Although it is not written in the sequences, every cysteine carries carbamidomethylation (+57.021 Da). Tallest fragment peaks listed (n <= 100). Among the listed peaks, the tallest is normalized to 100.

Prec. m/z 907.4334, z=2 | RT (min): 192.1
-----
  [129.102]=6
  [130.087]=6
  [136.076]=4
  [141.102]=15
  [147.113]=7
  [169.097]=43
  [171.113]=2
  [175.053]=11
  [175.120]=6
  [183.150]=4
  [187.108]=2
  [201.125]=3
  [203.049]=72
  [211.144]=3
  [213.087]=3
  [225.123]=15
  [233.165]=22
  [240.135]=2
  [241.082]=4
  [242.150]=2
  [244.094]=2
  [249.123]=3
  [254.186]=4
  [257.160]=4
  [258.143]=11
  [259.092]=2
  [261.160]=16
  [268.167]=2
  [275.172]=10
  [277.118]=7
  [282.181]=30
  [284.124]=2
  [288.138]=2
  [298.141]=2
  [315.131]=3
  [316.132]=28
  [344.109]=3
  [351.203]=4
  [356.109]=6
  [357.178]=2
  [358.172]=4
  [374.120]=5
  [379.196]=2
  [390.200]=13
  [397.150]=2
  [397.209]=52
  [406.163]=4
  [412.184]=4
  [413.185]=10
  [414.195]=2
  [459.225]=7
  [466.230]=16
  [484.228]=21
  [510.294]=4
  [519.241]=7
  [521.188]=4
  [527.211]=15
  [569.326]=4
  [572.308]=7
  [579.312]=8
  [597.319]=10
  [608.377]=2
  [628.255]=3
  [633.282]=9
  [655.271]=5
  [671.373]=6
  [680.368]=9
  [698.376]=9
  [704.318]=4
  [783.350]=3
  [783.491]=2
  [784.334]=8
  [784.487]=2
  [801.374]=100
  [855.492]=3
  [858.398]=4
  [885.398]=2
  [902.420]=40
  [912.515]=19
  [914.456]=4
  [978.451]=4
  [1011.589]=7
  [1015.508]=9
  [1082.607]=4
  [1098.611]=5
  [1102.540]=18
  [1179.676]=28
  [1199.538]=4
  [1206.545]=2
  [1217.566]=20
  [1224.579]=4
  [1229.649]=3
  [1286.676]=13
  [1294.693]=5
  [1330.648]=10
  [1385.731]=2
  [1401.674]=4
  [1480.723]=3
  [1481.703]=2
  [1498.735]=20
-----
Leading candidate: [+42.0106]-CIPALDSLTPANEDQK (99%)
Elemental formula: C76H124N20O29S
Intensity explained: 64%
Protein match: 60 kDa heat shock protein, mitochondrial (HSPD1, P10809)
Position in protein: 447-462
Taxon: Homo sapiens
Measured neutral mass: 1812.852 Da
Residues whose order the peaks leave open: none
Matched peaks:
- y1-H2O, 129.10
- y1-NH3, 130.09
- PA-CO internal, 141.10
- y1, 147.11
- PA internal, 169.10
- a1, 175.05
- IP-CO internal, 183.15
- SL internal, 201.13
- b1, 203.05
- IP internal, 211.14
- NE internal, 244.09
- y2-H2O, 257.16
- y2-NH3, 258.14
- y2, 275.17
- IPA internal, 282.18
- a2, 288.14
- ANE internal, 315.13
- b2, 316.13
- y3, 390.20
- PALD internal, 397.21
- PANE internal, 412.18
- b3, 413.19
- b4, 484.23
- y4, 519.24
- PANED internal, 527.21
- y5, 633.28
- PANEDQ internal, 655.27
- y6, 704.32
- y7, 801.37
- y8-NH3, 885.40
- y8, 902.42
- y9, 1015.51
- y10, 1102.54
- y11, 1217.57
- y12, 1330.65
- y13, 1401.67
- y14-H2O, 1480.72
- y14-NH3, 1481.70
- y14, 1498.74

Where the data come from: The analysed material came from Homo sapiens. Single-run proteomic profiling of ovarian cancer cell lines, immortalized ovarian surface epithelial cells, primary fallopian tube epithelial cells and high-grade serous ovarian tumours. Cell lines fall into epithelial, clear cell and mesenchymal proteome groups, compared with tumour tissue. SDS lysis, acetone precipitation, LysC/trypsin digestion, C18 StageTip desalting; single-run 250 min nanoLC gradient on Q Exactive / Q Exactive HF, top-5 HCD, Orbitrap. Experimental condition: material: cell line; strain: CAOV3. Proteins were cut into peptides with trypsin. Acquired with HCD fragmentation.